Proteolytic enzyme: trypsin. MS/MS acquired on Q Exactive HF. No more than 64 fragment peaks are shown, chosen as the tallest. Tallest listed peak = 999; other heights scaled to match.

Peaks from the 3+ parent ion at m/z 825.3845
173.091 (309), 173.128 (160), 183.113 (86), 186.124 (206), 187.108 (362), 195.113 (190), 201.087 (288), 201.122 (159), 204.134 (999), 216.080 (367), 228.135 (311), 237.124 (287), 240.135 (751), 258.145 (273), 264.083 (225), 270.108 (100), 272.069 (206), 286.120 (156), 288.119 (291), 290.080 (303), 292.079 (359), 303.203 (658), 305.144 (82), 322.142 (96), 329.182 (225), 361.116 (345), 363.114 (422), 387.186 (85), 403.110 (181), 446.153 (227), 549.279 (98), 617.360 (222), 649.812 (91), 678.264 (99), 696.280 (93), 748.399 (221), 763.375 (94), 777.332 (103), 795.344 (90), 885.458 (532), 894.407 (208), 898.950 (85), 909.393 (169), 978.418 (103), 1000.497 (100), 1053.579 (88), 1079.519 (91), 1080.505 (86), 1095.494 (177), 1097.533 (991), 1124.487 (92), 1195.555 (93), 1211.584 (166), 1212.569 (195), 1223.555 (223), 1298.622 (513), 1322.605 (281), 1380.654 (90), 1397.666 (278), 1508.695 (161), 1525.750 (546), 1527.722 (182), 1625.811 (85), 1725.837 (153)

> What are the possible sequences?
1. VSAEC[+57.0215]MATVGAVSNPDHMNTVVGK - confident

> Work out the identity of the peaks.
internal AT = 173.091, internal TV-CO = 173.128, internal TV-H2O = 183.113, y2-H2O = 186.124, b2 = 187.108, internal AE = 201.087, internal TV = 201.122, y2 = 204.134, internal VGA = 228.135, b3-H2O = 240.135, b3 = 258.145, internal C[+57.0215]M-CO = 264.083, internal SAE-H2O = 270.108, internal EC[+57.0215]-H2O = 272.069, internal SAE = 288.119, internal EC[+57.0215] = 290.080, internal C[+57.0215]M = 292.079, y3 = 303.203, internal ATVG = 329.182, internal AEC[+57.0215] = 361.116, internal C[+57.0215]MA = 363.114, b4 = 387.186, y10++ = 549.279, y6 = 617.360, y12++ = 649.812, b6 = 678.264, internal PDHMNT = 696.280, y7 = 748.399, y15++ = 763.375, y8 = 885.458, y18++ = 898.950, y9 = 1000.497, y10-H2O = 1079.519, y10-NH3 = 1080.505, y10 = 1097.533, y11 = 1211.584, y12 = 1298.622, y13-NH3 = 1380.654, y13 = 1397.666, y15-NH3 = 1508.695, y15 = 1525.750, y17 = 1725.837

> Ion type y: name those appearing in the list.
y2, y3, y6, y7, y8, y9, y10, y11, y12, y13, y15, y17 and y18.

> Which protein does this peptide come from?
Large ribosomal subunit protein uL2 (rplB, N0BCE6, Hyphomicrobium denitrificans), residues 184 to 207.